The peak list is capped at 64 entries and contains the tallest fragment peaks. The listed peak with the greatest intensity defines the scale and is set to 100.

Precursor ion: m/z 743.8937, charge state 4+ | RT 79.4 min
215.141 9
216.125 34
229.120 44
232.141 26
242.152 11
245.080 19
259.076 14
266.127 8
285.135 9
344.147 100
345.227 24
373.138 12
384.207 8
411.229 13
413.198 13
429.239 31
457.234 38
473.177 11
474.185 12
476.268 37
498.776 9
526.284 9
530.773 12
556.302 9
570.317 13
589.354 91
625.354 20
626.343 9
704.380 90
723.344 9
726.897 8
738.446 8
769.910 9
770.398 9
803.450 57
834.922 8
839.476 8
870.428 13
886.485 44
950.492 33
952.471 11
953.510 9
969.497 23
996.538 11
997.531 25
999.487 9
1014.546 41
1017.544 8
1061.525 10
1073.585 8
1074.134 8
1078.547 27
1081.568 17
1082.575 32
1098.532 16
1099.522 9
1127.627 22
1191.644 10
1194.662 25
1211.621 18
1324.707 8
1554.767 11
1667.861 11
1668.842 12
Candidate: IDDIIVFHQLTQDEIIQM(ox)VDLMIGR via the M+1 peak
Posterior probability: 0.98
Calculated mass: 2970.5195 Da
Bond coverage: 15 of 24
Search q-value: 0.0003
Protein match: ATP-dependent Clp protease ATP-binding subunit ClpC1 (clpC1, A0R574)
Residues: 713-737
Taxon: Mycolicibacterium smegmatis
Precursor neutral mass: 2971.546 Da (M+1 peak)
Marked peaks:
mz,ion
215.141,LT internal
229.120,b2+
232.141,y2+
242.152,QL internal
245.080,DE internal
266.127,HQ internal
285.135,FH internal
344.147,b3+
345.227,y3+
373.138,QDE internal
384.207,VFH internal
413.198,FHQ internal
429.239,a4+
457.234,b4+
474.185,TQDE internal
476.268,y4+
526.284,FHQL internal
530.773,y9-H2O++
570.317,b5+
589.354,y5+
704.380,y6+
803.450,y7+
886.485,y8-CH4SO+
950.492,y8+
953.510,b8+
1014.546,y9-CH4SO+
1061.525,y9-NH3+
1078.547,y9+
1081.568,b9+
1082.575,b9+ M+1
1127.627,y10-CH4SO+
1194.662,b10+

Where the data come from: The sample under study is from Mycolicibacterium smegmatis MC2 155. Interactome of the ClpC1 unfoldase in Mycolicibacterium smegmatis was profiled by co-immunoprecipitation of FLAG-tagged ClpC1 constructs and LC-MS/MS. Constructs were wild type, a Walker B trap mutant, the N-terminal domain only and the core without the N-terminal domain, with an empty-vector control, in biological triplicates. The protease here was trypsin. Spectra were acquired on Q Exactive.